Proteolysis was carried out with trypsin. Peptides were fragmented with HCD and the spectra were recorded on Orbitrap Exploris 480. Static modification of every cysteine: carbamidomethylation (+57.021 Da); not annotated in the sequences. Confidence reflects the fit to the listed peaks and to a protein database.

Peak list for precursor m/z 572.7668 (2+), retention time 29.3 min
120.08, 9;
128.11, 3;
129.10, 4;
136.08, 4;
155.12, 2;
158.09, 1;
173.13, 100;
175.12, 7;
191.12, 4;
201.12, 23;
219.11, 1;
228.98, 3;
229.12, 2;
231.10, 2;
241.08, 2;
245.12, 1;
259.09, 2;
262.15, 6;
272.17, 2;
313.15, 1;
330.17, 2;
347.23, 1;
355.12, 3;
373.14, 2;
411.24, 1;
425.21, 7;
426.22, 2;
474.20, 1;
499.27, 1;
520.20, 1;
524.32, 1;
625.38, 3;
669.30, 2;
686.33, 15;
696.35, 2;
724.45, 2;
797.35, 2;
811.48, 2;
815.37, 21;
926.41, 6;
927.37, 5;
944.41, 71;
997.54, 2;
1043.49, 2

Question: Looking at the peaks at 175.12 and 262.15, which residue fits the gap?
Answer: The separation is 87.03, consistent with serine (S) at residue mass 87.03.

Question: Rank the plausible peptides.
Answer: TVEENFYSR
Match probability: 0.99
Could also be: none found

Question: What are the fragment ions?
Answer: immonium F = 120.08, immonium Y = 136.08, y1-NH3 = 158.09, a2 = 173.13, y1 = 175.12, b2 = 201.12, int VE = 229.12, int EE-CO = 231.10, int EE-H2O = 241.08, y2-NH3 = 245.12, int EE = 259.09, y2 = 262.15, b3 = 330.17, int EEN-H2O = 355.12, int EEN = 373.14, y3 = 425.21, int EENF = 520.20, y5-NH3 = 669.30, y5 = 686.33, y6-H2O = 797.35, y6 = 815.37, y7 = 944.41